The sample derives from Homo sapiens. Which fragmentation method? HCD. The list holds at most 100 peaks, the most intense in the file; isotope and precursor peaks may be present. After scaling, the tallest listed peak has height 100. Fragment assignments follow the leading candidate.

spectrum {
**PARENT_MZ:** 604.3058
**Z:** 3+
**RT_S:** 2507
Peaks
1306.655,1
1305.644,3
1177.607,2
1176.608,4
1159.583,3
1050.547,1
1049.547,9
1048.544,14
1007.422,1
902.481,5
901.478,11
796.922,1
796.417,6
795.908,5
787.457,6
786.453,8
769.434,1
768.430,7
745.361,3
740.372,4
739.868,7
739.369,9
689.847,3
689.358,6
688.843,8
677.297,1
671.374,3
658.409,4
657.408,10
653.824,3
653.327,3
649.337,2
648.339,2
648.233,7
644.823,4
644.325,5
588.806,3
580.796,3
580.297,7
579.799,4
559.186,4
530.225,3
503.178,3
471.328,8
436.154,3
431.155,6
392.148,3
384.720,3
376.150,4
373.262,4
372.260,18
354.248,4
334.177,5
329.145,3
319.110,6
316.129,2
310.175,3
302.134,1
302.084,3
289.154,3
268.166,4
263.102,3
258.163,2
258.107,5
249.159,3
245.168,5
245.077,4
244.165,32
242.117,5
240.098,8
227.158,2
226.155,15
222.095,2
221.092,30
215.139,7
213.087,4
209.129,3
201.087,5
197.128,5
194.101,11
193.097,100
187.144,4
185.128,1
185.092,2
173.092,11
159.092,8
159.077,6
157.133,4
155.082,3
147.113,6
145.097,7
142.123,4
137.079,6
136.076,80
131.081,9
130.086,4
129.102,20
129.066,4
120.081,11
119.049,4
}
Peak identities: y1 147.11; y2 244.17; y3 372.26; y4 471.33; y5 657.41; y6 786.45; y7 901.48; y8 1048.54; y9 1176.61; y9²⁺ 588.81; y10 1305.64; y10²⁺ 653.33; y11²⁺ 688.84; y12²⁺ 739.37; y13²⁺ 795.91; b2 221.09; b3 334.18; y1-H2O 129.10; y1-NH3 130.09; y2-H2O 226.16; y3-H2O 354.25; y6-H2O²⁺ 384.72; y9-NH3 1159.58; y9-H2O²⁺ 579.80; y9-NH3²⁺ 580.30; y10-H2O²⁺ 644.33; a2 193.10; int(TA-CO) 145.10; int(TA-H2O) 155.08; int(TA) 173.09; int(LT-CO) 187.14; int(LT-H2O) 197.13; int(AE) 201.09; int(LT) 215.14; int(EQ-H2O) 240.10; int(DE) 245.08; int(EQ) 258.11; int(FD) 263.10; int(TAE) 302.13; int(EW) 316.13; int(AEQ) 329.15; int(FDE) 392.15; int(DEW) 431.16; int(DEWV) 530.23; imm(F) 120.08; imm(Y) 136.08; imm(W) 159.09; imm(Y) isotope 137.08; a2 isotope 194.10; b2 isotope 222.10; y2-H2O isotope 227.16; y2 isotope 245.17; y3 isotope 373.26; y9-NH3²⁺ isotope 580.80; y10-H2O²⁺ isotope 644.82; y10²⁺ isotope 653.82; y5 isotope 658.41; y12²⁺ isotope 739.87; y12²⁺ 2nd isotope 740.37; y6 isotope 787.46; y13²⁺ isotope 796.42; y13²⁺ 2nd isotope 796.92; y7 isotope 902.48; y8 isotope 1049.55; y8 2nd isotope 1050.55; y9 isotope 1177.61; y10 isotope 1306.66
Proposed peptides:
#1 GYLTAEQFDEWVKPK (prob. 99%)
PTMs: none | Chemical formula: C85H123N19O25 | Mass error: +1.0 ppm | Matched intensity: 83% | Bond coverage: 13 of 14 | Protein: Fumarate hydratase, mitochondrial (FH, P07954) | Location: 490-504 | Neutral mass: 1809.896 Da | Order taken from the database: G1-Y2